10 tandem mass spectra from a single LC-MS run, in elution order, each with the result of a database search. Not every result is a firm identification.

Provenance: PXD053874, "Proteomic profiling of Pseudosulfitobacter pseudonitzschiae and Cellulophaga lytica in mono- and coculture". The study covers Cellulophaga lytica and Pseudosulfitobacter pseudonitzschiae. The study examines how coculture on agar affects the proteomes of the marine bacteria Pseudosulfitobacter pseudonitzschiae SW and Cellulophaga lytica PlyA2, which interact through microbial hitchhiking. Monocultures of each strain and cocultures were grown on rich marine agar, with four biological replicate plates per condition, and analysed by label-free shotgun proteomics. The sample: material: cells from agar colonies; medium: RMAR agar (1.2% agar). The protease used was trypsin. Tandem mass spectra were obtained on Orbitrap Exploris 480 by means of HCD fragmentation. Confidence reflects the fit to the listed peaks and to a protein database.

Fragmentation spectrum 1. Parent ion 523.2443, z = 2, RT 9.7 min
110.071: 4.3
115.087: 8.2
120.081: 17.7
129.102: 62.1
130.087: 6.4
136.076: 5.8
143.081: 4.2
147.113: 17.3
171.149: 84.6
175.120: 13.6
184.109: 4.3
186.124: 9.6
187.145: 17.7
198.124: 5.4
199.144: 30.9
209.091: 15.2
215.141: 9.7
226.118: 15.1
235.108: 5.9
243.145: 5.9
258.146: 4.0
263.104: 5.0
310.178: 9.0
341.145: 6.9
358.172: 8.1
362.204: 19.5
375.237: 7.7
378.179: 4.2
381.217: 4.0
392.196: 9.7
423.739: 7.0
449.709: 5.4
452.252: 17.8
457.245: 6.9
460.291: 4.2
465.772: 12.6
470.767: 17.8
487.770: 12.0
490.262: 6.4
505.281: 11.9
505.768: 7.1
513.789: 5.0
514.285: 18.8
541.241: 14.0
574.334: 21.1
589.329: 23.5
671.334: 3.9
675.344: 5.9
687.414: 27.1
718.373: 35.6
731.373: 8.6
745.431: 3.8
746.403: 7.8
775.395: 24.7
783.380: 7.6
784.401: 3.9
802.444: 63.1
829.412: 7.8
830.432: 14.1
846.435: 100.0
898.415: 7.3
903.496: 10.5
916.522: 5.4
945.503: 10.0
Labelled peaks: y1 +K = 147.11, y3 +GC[+71.0371] = 378.18, y4 +Y = 541.24, y6 +NK = 783.38, y6^2 = 392.20, y7 +D = 898.42, y7^2 = 449.71, b2 +FD = 263.10, y1-H2O = 129.10, y1-NH3 = 130.09, a2 = 235.11, F immonium = 120.08, Y immonium = 136.08
Candidates, best first:
#1 FDNKYGC[+71.0371]K	90%
Looks chimeric with: VVAGENISQK, 2+, precursor 522.79. Ions: b2 = 199.14, y3 = 362.20, y5 = 589.33, y6 = 718.37, y7 = 775.40, y8 = 846.44, y9 = 945.50

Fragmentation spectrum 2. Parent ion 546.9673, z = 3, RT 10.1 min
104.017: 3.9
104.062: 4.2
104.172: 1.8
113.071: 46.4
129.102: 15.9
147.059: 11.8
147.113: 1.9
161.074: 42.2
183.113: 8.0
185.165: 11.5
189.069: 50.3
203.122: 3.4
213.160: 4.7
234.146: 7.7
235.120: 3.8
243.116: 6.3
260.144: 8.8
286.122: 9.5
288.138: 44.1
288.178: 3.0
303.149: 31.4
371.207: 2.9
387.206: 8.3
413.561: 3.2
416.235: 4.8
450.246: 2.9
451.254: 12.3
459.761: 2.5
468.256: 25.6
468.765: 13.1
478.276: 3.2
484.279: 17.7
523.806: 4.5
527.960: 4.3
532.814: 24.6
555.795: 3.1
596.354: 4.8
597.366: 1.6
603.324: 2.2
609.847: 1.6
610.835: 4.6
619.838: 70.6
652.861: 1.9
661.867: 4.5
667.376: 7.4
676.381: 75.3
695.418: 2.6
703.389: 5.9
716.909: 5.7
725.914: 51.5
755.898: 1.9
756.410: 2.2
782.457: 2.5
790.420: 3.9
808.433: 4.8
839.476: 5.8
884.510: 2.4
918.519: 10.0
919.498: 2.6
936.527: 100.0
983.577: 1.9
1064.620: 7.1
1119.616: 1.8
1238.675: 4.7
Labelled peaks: y1 +K = 147.11, y2 +S = 234.15, y3 +H = 371.21, y4 +P = 468.26, y5 +K = 596.35, y6 +V = 695.42, y7 +S = 782.46, y8 +G = 839.48, y9 +P = 936.53, y9^2 = 468.77, y10 +K = 1064.62, y10^2 = 532.81, y11 +C[+71.0371] = 1238.68, y11^2 = 619.84, y12^2 +I = 676.38, y12^3 = 451.25, y13^2 +V = 725.91, y13^3 = 484.28, y14^3 +M = 527.96, b2 +GM = 189.07, b3 +V = 288.14, y1-H2O = 129.10, y4-H2O = 450.25, y9-H2O = 918.52, y9-NH3 = 919.50, y9-H2O^2 = 459.76, y10-H2O^2 = 523.81, y11-H2O^2 = 610.84, y12-H2O^2 = 667.38, y13-H2O^2 = 716.91, a2 = 161.07, a3 = 260.14, int(VI-CO) = 185.17, int(VI) = 213.16, int(PH) = 235.12, int(C[+71.0371]K) = 303.15, int(VIC[+71.0371]) = 387.21, int(IC[+71.0371]K) = 416.24
Candidates, best first:
#1 GMVIC[+71.0371]KPGSVKPHSK	90%

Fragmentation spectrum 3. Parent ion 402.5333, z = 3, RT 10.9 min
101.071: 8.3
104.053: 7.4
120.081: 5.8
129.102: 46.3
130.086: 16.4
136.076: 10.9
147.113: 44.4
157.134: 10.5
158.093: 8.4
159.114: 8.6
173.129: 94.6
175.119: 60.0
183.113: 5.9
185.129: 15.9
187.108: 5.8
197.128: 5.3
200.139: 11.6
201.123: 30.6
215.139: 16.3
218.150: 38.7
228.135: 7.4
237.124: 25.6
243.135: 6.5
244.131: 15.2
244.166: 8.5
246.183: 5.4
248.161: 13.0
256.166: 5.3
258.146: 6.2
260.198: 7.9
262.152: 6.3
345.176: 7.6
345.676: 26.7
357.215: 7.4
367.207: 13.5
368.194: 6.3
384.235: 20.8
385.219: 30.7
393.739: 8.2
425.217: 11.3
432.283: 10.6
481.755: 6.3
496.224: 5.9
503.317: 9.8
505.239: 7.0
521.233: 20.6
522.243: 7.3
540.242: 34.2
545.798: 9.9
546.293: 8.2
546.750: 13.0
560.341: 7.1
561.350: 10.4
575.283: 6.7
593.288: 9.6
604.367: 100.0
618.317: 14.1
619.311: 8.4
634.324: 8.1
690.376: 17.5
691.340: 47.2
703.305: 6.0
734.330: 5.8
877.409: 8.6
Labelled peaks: y1 +K = 147.11, y7 = 877.41, y8^2 +N = 496.22, y9^2 +T = 546.75, b2 +IT = 215.14, y1-H2O = 129.10, y1-NH3 = 130.09, y2-H2O = 258.15, b2-H2O = 197.13, b4-H2O = 368.19, b9-H2O^2 = 521.23
Candidates, best first:
#1 ITNGDKDWEK	90%
Molecular formula: C52H80N14O19
Order taken from the database: G4-E9

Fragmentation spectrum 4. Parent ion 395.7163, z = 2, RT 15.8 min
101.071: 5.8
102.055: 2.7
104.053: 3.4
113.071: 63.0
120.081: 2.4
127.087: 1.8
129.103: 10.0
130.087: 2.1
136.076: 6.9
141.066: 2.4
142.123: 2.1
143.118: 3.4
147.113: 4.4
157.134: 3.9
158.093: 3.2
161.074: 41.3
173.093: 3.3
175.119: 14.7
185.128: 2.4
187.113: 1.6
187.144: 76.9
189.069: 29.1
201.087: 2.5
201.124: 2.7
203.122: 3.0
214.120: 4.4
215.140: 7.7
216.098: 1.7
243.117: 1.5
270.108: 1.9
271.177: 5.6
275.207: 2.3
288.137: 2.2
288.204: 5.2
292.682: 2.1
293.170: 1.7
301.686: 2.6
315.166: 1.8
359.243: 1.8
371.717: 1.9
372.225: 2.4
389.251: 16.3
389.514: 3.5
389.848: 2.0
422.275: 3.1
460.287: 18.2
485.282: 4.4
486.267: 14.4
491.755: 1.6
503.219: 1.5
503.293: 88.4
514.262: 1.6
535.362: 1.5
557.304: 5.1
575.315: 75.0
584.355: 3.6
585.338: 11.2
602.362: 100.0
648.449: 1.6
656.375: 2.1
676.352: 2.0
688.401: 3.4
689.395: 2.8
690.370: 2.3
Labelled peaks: y1 +R = 175.12, y2 +L = 288.20, y3 +T = 389.25, y4 +N = 503.29, y5 +V = 602.36, y5^2 = 301.69, b2 +GM = 189.07, b3 +V = 288.14, y1-NH3 = 158.09, y2-NH3 = 271.18, y3-NH3 = 372.23, y4-H2O = 485.28, y4-NH3 = 486.27, y5-H2O = 584.36, y5-NH3 = 585.34, y5-H2O^2 = 292.68, y5-NH3^2 = 293.17, a2 = 161.07, int(TL-CO) = 187.14, int(VN) = 214.12, int(TL) = 215.14, int(NT) = 216.10, int(VNT) = 315.17, M immonium = 104.05
Candidates, best first:
#1 GMVNTLR	99%
Molecular formula: C32H59N11O10S
Order taken from the database: G1-M2

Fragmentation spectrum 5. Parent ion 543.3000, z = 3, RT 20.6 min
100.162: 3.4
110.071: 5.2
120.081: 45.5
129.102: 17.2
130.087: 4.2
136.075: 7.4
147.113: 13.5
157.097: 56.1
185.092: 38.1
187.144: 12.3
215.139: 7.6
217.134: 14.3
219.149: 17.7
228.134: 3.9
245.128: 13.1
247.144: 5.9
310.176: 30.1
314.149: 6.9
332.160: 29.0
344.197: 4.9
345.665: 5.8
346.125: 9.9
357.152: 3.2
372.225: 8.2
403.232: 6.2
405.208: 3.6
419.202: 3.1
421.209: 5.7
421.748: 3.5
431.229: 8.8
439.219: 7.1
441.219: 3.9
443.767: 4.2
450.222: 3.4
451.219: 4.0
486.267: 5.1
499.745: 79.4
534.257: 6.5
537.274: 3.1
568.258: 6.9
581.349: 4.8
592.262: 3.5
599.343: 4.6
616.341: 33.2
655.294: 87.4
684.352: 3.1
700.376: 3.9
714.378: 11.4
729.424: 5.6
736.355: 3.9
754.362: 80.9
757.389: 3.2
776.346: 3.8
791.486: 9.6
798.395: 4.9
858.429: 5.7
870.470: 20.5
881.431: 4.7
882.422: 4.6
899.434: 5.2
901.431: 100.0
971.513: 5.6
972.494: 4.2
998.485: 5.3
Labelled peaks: y5 = 581.35, y7 +PI = 791.49, b6^2 = 345.67, b7^2 +F = 419.20, H immonium = 110.07, F immonium = 120.08
Candidates, best first:
#1 HTISHNFPIVGHIR	45%
#2 ARGYKPGRFSFNVK selected as M+1	5%
Different peptides fit this precursor.
Looks chimeric with: SPFVSEEYK, 2+, precursor 543.26. Ions: y1 = 147.11, b2 = 185.09, y2 = 310.18, b3 = 332.16, b4 = 431.23, y3 = 439.22, y4 = 568.26, y5 = 655.29, y6 = 754.36, b7 = 776.35, y7 = 901.43, y8 = 998.49

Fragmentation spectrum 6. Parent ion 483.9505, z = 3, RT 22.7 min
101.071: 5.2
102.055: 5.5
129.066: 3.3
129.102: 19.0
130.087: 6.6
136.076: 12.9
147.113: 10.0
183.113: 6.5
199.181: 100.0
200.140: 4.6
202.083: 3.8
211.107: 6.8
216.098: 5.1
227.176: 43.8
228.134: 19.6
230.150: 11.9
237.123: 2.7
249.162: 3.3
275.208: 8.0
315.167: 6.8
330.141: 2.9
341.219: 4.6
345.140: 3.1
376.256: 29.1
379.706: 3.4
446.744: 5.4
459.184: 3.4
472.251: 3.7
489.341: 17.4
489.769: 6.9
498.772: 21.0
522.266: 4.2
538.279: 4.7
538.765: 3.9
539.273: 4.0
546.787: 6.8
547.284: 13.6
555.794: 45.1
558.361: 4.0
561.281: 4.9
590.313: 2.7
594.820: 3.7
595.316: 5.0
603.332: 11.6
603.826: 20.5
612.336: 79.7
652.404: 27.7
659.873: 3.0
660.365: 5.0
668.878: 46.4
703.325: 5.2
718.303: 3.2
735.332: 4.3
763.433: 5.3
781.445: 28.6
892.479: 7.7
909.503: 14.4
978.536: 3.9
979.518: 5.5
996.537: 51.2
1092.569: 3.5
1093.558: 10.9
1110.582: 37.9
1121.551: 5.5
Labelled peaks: y1 +K = 147.11, y2 +K = 275.21, y3 +T = 376.26, y4 +I = 489.34, y5 +Y = 652.40, y6 +E = 781.45, y7 +Q = 909.50, y8 +S = 996.54, y8^2 = 498.77, y9 +N = 1110.58, y9^2 = 555.79, y10^2 +L = 612.34, y11^2 +L = 668.88, b2 +IL = 227.18, y1-H2O = 129.10, y1-NH3 = 130.09, y6-H2O = 763.43, y7-NH3 = 892.48, y7-NH3^2 = 446.74, y8-NH3 = 979.52, y8-H2O^2 = 489.77, y9-H2O = 1092.57, y9-NH3 = 1093.56, y9-H2O^2 = 546.79, y9-NH3^2 = 547.28, y10-H2O^2 = 603.33, y10-NH3^2 = 603.83, y11-H2O^2 = 659.87, y11-NH3^2 = 660.37, a2 = 199.18, int(LN-CO) = 200.14, int(NS) = 202.08, int(SQ) = 216.10, int(LN) = 228.13, int(TK) = 230.15, int(LNS) = 315.17, int(NSQ) = 330.14, int(LLN) = 341.22, int(SQE) = 345.14, int(NSQE) = 459.18, Q immonium = 101.07, E immonium = 102.06, Y immonium = 136.08
Candidates, best first:
#1 ILLNSQEYITKK	99%
Molecular formula: C66H112N16O20
Order taken from the database: none

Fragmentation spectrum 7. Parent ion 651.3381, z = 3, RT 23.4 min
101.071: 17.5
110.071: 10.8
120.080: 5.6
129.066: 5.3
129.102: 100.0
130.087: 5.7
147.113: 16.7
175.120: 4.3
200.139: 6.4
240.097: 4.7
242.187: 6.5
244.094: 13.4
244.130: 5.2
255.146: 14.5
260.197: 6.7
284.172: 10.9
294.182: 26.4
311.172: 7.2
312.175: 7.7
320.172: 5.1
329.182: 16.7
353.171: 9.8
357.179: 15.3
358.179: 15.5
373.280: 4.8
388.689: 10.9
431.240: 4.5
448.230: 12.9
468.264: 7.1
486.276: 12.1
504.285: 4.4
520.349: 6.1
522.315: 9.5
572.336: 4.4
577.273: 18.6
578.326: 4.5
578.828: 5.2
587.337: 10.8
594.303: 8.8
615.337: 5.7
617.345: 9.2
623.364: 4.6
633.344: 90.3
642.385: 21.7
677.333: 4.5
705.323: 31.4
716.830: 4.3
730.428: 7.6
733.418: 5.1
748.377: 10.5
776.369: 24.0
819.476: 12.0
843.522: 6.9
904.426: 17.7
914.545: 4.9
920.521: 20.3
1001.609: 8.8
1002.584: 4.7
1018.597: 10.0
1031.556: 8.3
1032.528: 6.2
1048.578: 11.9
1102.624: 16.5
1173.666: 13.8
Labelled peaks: y1 +K = 147.11, y2 +L = 260.20, y3 +L = 373.28, y4 +F = 520.35, y7 +NNA = 819.48, y8 +T = 920.52, y9 +Q = 1048.58, b2 +RY = 320.17, b3 +Q = 448.23, b4 +E = 577.27, b5^2 +Q = 353.17, b6 +A = 776.37, b6^2 = 388.69, b7 +Q = 904.43, b12^2 = 716.83, y1-H2O = 129.10, y1-NH3 = 130.09, y2-H2O = 242.19, y9-NH3 = 1031.56, y11-H2O^2 = 615.34, a6 = 748.38, Q immonium = 101.07, F immonium = 120.08
Candidates, best first:
#1 RYQEQAQQTNNAFLLK	99%
Molecular formula: C85H134N26O27
Order taken from the database: R1-Y2, N10-A12
Looks chimeric with: KATSALISVFHK, 2+, precursor 651.39. Ions: b2 = 200.14, y2 = 284.17, y3 = 431.24, y5 = 617.35, y6 = 730.43, y8 = 914.55, b10 = 1018.60, y10 = 1102.62, y11 = 1173.67

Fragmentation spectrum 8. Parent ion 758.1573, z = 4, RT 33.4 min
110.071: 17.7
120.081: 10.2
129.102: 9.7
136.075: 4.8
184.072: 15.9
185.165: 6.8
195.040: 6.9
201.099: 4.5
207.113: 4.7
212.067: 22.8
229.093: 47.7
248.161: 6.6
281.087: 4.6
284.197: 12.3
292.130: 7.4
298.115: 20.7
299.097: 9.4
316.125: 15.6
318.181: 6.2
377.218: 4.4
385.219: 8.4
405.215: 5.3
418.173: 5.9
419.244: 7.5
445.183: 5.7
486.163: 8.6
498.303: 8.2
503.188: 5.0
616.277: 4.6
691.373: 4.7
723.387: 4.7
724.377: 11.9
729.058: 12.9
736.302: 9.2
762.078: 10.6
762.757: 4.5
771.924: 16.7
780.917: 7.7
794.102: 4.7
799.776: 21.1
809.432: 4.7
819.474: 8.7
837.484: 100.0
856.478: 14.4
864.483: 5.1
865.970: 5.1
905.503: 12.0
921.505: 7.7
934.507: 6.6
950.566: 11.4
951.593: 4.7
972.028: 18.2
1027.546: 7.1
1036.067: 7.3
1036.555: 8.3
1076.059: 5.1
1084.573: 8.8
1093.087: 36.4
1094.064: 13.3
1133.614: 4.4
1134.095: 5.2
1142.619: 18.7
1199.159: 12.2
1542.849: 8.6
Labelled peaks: y2 +TK = 248.16, y3 +H = 385.22, y4 +L = 498.30, y7 +PLE = 837.48, y7^2 = 419.24, y8 +I = 950.57, y13 = 1542.85, y13^2 = 771.92, y15^2 +GK = 864.48, y16^2 +N = 921.51, y17^2 +T = 972.03, y18^2 +Q = 1036.07, y19^2 +N = 1093.09, y19^3 = 729.06, y20^2 +V = 1142.62, y20^3 = 762.08, y21^2 +L = 1199.16, y21^3 = 799.78, y23^3 +GI = 856.48, y24^3 +F = 905.50, y25^3 +S = 934.51, b2 +NN = 229.09, b3 +S = 316.13, y1-H2O = 129.10, y7-H2O = 819.47, y18-NH3^2 = 1027.55, y19-NH3^2 = 1084.57, y20-H2O^2 = 1133.61, y20-NH3^2 = 1134.10, b2-NH3 = 212.07, b3-H2O = 298.12, b3-NH3 = 299.10, b4-H2O = 445.18, b5-NH3 = 503.19, b6-NH3 = 616.28, a2 = 201.10, int(GIL) = 284.20, int(SFG) = 292.13, int(FGI) = 318.18, int(SFGI) = 405.22, int(PLELHT) = 691.37, H immonium = 110.07, F immonium = 120.08
Candidates, best first:
#1 NNSFGILVNQTNGKPWATHIPLELHTK	99%
Molecular formula: C137H213N39O39
Order taken from the database: G5-I6, G13-K14, P15-H19, P21-E23, T26-K27

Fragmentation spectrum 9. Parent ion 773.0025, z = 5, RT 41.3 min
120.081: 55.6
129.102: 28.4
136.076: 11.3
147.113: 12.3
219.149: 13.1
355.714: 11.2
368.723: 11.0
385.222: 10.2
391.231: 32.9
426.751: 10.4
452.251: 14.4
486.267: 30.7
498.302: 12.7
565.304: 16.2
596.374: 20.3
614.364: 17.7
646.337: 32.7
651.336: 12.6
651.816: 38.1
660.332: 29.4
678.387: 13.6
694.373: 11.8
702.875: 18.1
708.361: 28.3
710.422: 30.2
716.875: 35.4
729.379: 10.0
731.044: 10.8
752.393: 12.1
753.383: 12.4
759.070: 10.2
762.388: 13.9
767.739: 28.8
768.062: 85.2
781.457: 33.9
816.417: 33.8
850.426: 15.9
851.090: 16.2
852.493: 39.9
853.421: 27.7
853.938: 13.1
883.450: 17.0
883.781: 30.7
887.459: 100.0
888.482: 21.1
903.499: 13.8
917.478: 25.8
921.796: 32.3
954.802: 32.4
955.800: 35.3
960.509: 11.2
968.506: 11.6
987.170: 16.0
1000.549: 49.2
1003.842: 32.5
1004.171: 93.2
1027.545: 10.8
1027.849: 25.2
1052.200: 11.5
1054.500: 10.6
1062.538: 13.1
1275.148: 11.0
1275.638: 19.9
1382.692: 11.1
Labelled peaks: y1 +K = 147.11, y3 +ML = 391.23, y5 +SS = 565.30, y6 +L = 678.39, y8 +PQ = 903.50, y8^2 = 452.25, y9 +G = 960.51, y22^2 = 1275.15, y22^3 = 850.43, y23^3 +V = 883.45, y24^3 +D = 921.80, y25^3 +V = 954.80, y26^3 +F = 1003.84, b6 = 596.37, b7 +N = 710.42, b7^2 = 355.71, b8 +A = 781.46, b9 +A = 852.49, b9^2 = 426.75, b20^3 = 708.36, y1-H2O = 129.10, F immonium = 120.08, Y immonium = 136.08, y23^3 isotope = 883.78, y26^3 isotope = 1004.17
Candidates, best first:
#1 KPVTGLNAAFVDVGYEKDAFLHYHDLGPQLSSMLK	90%
Molecular formula: C177H270N44O51S
Order taken from the database: K1-L6, G14-F20, L21-L26, P28-Q29, M33-L34
Looks chimeric with: RLDIKDFMNWIASDKPQNK, 3+, precursor 773.74. Ions: b3 = 385.22, y4 = 486.27, b4 = 498.30, y5 = 614.36, y7 = 816.42, y8 = 887.46, y9 = 1000.55

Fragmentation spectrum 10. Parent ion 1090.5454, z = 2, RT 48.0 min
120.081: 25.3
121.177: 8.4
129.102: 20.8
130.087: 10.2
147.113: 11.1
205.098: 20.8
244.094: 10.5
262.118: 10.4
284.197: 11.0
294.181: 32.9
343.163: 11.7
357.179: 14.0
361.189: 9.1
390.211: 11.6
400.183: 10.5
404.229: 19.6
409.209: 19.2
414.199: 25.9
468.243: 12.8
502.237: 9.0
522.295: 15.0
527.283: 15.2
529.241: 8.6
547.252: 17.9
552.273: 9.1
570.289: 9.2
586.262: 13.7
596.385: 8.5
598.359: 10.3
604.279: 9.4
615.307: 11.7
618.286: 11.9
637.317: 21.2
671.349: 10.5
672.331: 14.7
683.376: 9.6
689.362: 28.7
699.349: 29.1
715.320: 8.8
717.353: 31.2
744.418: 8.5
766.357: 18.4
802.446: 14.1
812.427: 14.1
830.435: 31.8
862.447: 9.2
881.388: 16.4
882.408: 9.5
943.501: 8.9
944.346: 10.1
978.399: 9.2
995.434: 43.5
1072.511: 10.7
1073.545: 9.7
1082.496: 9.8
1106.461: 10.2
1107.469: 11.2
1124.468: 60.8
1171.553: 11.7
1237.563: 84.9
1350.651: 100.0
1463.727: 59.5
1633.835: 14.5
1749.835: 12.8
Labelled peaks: y1 +K = 147.11, y2 +F = 294.18, y3 +D = 409.21, y4 +L = 522.30, y5 +D = 637.32, y6 +E = 766.36, y7 +D = 881.39, y8 +N = 995.43, y9 +E = 1124.47, y10 +L = 1237.56, y11 +L = 1350.65, y12 +I = 1463.73, y14 +GL = 1633.84, b2 +FG = 205.10, b4 +VG = 361.19, b6 +AD = 547.25, b7 +G = 604.28, b8 +L = 717.35, b9 +I = 830.44, y1-H2O = 129.10, y1-NH3 = 130.09, y8-NH3 = 978.40, y9-H2O = 1106.46, y9-NH3 = 1107.47, b6-H2O = 529.24, b7-H2O = 586.26, b8-H2O = 699.35, b9-H2O = 812.43, a8 = 689.36, a9 = 802.45, int(EN) = 244.09, int(GLI) = 284.20, int(VGAD) = 343.16, int(LEN) = 357.18, F immonium = 120.08
Candidates, best first:
#1 FGVGADGLILLENDEDLDFK	99%
Molecular formula: C98H150N22O34
Order taken from the database: F1-G2, V3-G4, A5-D6